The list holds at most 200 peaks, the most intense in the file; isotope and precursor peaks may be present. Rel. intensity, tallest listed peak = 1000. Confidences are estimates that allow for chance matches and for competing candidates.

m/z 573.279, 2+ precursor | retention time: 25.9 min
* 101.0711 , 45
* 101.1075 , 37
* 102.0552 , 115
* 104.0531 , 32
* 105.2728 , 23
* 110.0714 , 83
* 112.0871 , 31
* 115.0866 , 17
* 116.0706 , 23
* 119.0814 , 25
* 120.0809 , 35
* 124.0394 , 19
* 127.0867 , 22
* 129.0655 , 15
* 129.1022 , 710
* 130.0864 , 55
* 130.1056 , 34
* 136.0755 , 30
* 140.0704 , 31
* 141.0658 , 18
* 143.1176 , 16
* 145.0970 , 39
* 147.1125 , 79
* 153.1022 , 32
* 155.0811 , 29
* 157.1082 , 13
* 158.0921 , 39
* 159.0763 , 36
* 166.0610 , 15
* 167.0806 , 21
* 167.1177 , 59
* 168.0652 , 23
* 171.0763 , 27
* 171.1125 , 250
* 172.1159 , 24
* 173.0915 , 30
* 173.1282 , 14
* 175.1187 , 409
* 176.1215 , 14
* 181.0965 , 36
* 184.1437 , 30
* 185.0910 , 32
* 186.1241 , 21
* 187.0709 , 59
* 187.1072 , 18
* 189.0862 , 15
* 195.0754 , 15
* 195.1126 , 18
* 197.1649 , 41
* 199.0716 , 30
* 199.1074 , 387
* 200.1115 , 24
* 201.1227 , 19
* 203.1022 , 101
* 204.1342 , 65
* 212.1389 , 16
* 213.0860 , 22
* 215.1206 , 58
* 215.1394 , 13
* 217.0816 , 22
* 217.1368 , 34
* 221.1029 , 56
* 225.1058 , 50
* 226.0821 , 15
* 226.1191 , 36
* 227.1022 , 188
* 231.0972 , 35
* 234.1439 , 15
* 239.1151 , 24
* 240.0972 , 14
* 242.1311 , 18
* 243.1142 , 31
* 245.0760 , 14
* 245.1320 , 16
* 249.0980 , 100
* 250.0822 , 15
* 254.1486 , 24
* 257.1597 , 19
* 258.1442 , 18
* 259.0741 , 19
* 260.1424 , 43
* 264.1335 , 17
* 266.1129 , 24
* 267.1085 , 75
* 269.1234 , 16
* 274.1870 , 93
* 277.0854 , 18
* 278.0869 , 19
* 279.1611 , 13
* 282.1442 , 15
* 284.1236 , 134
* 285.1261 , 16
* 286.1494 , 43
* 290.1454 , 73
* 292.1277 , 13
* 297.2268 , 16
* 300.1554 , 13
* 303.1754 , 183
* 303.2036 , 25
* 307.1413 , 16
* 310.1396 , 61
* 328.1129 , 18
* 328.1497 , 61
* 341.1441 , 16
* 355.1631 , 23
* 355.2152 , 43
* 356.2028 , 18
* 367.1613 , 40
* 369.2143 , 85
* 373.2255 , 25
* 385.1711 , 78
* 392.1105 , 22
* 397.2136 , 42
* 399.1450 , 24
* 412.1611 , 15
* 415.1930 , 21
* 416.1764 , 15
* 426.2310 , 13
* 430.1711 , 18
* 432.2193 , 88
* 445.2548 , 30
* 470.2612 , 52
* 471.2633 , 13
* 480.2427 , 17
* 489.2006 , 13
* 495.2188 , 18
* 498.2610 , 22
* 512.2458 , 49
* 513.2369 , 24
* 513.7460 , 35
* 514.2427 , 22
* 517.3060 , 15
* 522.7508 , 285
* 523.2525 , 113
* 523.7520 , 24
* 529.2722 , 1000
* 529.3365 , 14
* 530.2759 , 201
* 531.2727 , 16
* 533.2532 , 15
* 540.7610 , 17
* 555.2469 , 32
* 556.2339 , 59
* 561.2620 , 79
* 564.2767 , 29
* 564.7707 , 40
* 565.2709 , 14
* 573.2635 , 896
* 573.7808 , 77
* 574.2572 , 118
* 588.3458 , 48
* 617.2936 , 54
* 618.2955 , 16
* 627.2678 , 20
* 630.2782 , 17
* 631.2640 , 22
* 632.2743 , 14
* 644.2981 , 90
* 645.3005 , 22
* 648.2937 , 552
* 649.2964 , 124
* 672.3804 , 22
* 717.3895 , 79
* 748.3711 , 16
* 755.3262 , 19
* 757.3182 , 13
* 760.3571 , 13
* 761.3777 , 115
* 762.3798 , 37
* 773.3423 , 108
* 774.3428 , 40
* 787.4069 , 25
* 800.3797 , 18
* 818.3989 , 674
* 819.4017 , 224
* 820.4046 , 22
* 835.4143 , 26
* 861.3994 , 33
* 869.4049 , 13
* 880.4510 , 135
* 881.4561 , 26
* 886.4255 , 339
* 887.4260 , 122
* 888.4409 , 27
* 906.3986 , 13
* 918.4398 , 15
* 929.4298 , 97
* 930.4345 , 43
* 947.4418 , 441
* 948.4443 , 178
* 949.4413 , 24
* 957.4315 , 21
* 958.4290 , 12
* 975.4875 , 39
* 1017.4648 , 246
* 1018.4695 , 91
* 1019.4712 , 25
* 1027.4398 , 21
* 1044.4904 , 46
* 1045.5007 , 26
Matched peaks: 175.12 [y1 +R] | 303.18 [y2 +Q] | 432.22 [y3 +E] | 561.26 [y4 +E] | 648.29 [y5 +S] | 761.38 [y6 +I] | 818.40 [y7 +G] | 947.44 [y8 +E] | 1044.49 [y9 +P] | 522.75 [y9++] | 199.11 [b2 +TP] | 328.15 [b3 +E] | 385.17 [b4 +G] | 157.11 [y1-H2O] | 158.09 [y1-NH3] | 286.15 [y2-NH3] | 415.19 [y3-NH3] | 630.28 [y5-H2O] | 631.26 [y5-NH3] | 929.43 [y8-H2O] | 513.75 [y9-H2O++] | 181.10 [b2-H2O] | 310.14 [b3-H2O] | 367.16 [b4-H2O] | 480.24 [b5-H2O] | 171.11 [a2] | 300.16 [a3] | 159.08 [int EG-CO] | 173.13 [int IS-CO] | 187.07 [int EG] | 189.09 [int SE-CO] | 199.07 [int SE-H2O] | 201.12 [int IS] | 217.08 [int SE] | 227.10 [int PE] | 258.14 [int GIS] | 266.11 [int PEG-H2O] | 284.12 [int PEG] | 101.07 [Imm-Q] | 102.06 [Imm-E] | 112.09 [Imm-R-NH3] | 172.12 [a2 13C] | 176.12 [y1 13C] | 200.11 [b2 13C] | 285.13 [int PEG 13C] | 514.24 [y9-H2O++ 13C] | 523.25 [y9++ 13C] | 523.75 [y9++ 13C2] | 649.30 [y5 13C] | 762.38 [y6 13C] | 819.40 [y7 13C] | 820.40 [y7 13C2] | 930.43 [y8-H2O 13C] | 948.44 [y8 13C] | 949.44 [y8 13C2] | 1045.50 [y9 13C]
Sequence: TPEGISEEQR
Probability correct: 0.99
Modified residues: none | Formula: C46H76N14O20 | Monoisotopic mass: 1144.5360 Da | Bond coverage: 9 of 9 | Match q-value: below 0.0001 | From protein: Pleckstrin homology-like domain family B member 2 (PHLDB2, Q86SQ0) | Residues the ladder does not order: none
Likely interfering peptide: KMLEDPQER (2+, m/z 573.29): 260.14 [b2] | 373.23 [b3] | 529.27 [y4] | 617.29 [b5] | 644.30 [y5] | 773.34 [y6] | 886.43 [y7] | 1017.46 [y8]

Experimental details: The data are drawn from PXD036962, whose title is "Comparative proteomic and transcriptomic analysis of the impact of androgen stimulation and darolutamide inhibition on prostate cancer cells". Species sampled: Homo sapiens. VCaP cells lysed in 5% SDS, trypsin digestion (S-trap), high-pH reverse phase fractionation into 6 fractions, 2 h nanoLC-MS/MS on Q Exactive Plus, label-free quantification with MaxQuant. Conditions of this sample: strain: VCaP; material: prostate cancer cell line. The peptides come from proteins digested with trypsin. Instrument = Q Exactive Plus; fragmentation = HCD.